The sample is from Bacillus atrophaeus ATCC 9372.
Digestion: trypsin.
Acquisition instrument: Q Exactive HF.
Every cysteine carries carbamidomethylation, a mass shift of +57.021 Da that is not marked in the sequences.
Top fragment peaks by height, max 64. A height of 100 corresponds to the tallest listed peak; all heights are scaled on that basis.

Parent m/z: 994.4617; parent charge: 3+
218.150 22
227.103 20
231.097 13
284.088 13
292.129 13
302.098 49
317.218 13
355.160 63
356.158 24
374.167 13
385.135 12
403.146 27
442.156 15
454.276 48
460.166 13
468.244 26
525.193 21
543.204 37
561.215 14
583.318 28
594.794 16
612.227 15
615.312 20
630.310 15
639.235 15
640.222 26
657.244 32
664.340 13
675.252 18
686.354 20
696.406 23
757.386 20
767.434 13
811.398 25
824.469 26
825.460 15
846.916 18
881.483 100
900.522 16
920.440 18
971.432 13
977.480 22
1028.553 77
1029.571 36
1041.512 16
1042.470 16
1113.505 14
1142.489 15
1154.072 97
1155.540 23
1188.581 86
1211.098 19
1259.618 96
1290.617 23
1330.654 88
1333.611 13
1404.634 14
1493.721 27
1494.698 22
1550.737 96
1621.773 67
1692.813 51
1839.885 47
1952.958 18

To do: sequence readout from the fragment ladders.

The precursor's neutral mass is 2980.363 Da, given m/z 994.4617 and charge 3+.

y ions: C-terminus first, starting mass water plus a proton (19.018):
y2 218.150: +199.132 = a gap that may be A + K (this step gives no order)
y3 317.218: +99.068 = V
y4 454.276: +137.058 = H
y5 583.318: +129.042 = E
y6 696.406: +113.088 = L/I
y7 767.434: +71.028 = A
y8 824.469: +57.035 = G
y9 881.483: +57.014 = G
y10 1028.553: +147.070 = F
y11 1188.581: +160.028 = C(+57.02)
y12 1259.618: +71.037 = A
y13 1330.654: +71.036 = A
y14 1493.721: +163.067 = Y
y15 1550.737: +57.016 = G
y16 1621.773: +71.036 = A
y17 1692.813: +71.040 = A
y18 1839.885: +147.072 = F
y19 1952.958: +113.073 = L/I
Mass difference, last y ion to MH+: 1028.41 = an open gap

The b series is read from the N-terminus and starts from a proton (1.007):
b 302.098: +301.091 = a gap that may be D + W (this step gives no order)
b 403.146: +101.048 = T
b 460.166: +57.020 = G
b 561.215: +101.049 = T
b 675.252: +114.037 = N
b 1142.489: +467.237 = an open gap

The complement of y 1952.958 lies 354.17 from b 675.252: an open gap

Combined: [301.091 Da]TGTN[354.17 Da]LFAAGYAACFGGALEHV[199.132 Da]. These steps give only the mass of each gap. L stands for leucine or isoleucine, which have the same mass.

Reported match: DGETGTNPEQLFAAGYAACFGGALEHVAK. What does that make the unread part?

301.091 = DGE (calculated 301.091)
354.17 = PEQ (calculated 354.154)
199.132 = AK (calculated 199.132)
Whole peptide: calculated 2980.366 Da, measured 2980.363.

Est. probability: 99%
Peaks accounted for: 881.483 = y9, 1154.072 = y22^2+, 1259.618 = y12, 1550.737 = y15, 1330.654 = y13, 1188.581 = y11, 1028.553 = y10, 1621.773 = y16, 355.160 = internal PEQ, 1692.813 = y17, 302.098 = b3, 454.276 = y4, 1839.885 = y18, 543.204 = b6-18, 657.244 = b7-18, 583.318 = y5, 1493.721 = y14, 403.146 = b4, 824.469 = y8, 468.244 = internal PEQL, 811.398 = y16^2+, 696.406 = y6, 218.150 = y2, 686.354 = internal PEQLFA, 227.103 = internal PE, 615.312 = internal PEQLF, 1211.098 = y23^2+, 1952.958 = y19, 920.440 = y18^2+, 675.252 = b7, 846.916 = y17^2+, 594.794 = y11^2+, 630.310 = y12^2+, 1142.489 = b11, 442.156 = b5-18, 561.215 = b6, 292.129 = internal AGY, 317.218 = y3, 374.167 = internal TGTN, 767.434 = y7, 284.088 = b3-18, 460.166 = b5, 231.097 = internal ET, 385.135 = b4-18